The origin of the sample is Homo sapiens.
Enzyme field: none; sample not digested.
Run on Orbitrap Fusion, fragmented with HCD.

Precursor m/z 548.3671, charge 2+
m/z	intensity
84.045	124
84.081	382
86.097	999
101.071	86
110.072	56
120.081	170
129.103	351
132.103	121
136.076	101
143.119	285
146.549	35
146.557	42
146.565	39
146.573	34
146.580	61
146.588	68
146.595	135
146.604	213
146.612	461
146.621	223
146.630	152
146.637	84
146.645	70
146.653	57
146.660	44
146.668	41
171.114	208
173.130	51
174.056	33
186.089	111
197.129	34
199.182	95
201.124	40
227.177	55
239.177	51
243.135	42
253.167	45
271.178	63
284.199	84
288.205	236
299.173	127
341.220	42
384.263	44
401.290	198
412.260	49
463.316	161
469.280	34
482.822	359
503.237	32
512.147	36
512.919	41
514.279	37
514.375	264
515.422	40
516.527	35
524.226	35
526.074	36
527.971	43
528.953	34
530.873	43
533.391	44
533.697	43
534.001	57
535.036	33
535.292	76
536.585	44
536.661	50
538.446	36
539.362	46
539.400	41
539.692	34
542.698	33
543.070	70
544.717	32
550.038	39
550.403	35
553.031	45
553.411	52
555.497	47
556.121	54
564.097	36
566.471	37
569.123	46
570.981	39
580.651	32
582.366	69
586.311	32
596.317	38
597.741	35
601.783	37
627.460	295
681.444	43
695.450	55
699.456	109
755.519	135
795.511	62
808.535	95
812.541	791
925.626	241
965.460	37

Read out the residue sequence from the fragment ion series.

Neutral mass 1094.720 Da (precursor m/z 548.3671, 2+).

y ions read from the C-terminal end; the starting point is water plus a proton (19.018):
y1 132.103: +113.085 = L/I
y2 288.205: +156.102 = R
y3 401.290: +113.085 = L/I
y4 514.375: +113.085 = L/I
y5 627.460: +113.085 = L/I
y6 755.519: +128.059 = Q
y7 812.541: +57.022 = G
y8 925.626: +113.085 = L/I
Subtracting the last y ion from MH+: 170.10 = a gap, perhaps A + V, or G + L/I

b-ion series, N-terminus onward, starting at 1.007 (a proton):
b2 171.114: +170.107 = a gap, perhaps A + V, or G + L/I
b3 284.199: +113.085 = L/I
b4 341.220: +57.021 = G
b5 469.280: +128.060 = Q
b6 582.366: +113.086 = L/I
b7 695.450: +113.084 = L/I
b8 808.535: +113.085 = L/I
From the final b ion to the full peptide (MH+, water subtracted): 269.18 = a gap, perhaps L/I + R

These steps get as far as [170.107 Da]LGQLLLRL, leaving the gaps open. I and L are not distinguished.

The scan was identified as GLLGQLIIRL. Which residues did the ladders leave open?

170.107 Da is GL, whose residues add up to 170.106.
Calculated mass 1094.718 Da; observed 1094.720 Da.

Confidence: very high, 99%
Labelled peaks: 86.097 = L/I immonium | 812.541 = y7 | 482.822 = b9²⁺ | 627.460 = y5 | 143.119 = a2 | 514.375 = y4 | 925.626 = y8 | 288.205 = y2 | 171.114 = b2 | 401.290 = y3 | 463.316 = y8²⁺ | 755.519 = y6 | 299.173 = internal LGQ | 84.045 = Q-NH3 immonium | 132.103 = y1 | 186.089 = internal GQ | 199.182 = internal LL-CO | 808.535 = b8 | 101.071 = Q immonium | 284.199 = b3 | 582.366 = b6 | 271.178 = y2-NH3 | 795.511 = y7-NH3 | 227.177 = internal LL | 695.450 = b7 | 412.260 = internal LLGQ | 539.362 = prec-H2O²⁺ | 384.263 = y3-NH3 | 341.220 = b4 | 469.280 = b5